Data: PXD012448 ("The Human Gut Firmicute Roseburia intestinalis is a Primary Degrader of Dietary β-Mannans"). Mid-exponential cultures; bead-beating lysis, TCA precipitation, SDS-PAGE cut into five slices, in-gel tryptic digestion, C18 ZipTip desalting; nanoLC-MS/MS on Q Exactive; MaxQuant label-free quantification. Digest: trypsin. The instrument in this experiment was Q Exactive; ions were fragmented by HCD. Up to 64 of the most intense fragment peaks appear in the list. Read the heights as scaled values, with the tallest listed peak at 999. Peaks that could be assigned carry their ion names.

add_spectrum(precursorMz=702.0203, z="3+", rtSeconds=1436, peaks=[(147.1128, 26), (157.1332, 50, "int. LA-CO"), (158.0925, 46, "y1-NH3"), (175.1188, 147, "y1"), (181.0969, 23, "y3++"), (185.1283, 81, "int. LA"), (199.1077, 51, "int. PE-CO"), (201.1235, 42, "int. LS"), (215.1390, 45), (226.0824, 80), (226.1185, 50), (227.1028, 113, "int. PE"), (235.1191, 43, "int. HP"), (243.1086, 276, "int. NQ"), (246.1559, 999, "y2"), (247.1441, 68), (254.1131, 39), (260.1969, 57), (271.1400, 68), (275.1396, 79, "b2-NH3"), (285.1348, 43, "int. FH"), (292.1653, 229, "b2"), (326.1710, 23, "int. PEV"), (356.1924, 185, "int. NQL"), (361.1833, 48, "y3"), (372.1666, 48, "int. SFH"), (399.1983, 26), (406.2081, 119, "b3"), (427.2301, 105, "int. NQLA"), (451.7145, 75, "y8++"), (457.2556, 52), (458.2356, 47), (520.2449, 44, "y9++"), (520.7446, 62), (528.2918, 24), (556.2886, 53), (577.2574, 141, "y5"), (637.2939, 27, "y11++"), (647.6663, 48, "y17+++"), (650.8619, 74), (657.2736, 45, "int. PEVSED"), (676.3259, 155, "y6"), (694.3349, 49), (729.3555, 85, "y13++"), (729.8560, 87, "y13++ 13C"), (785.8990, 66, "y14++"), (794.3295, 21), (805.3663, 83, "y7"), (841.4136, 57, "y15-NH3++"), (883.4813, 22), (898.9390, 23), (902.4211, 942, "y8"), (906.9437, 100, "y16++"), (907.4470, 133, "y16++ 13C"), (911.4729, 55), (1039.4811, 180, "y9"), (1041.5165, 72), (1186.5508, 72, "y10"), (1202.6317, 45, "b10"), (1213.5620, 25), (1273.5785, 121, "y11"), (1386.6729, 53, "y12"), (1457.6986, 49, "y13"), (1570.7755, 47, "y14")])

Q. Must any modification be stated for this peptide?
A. Modifications to report: none.

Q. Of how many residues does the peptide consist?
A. The peptide has 18 residues.

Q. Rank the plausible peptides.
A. {"YKNQLALSFHPEVSEDAR": "firm, 99%"}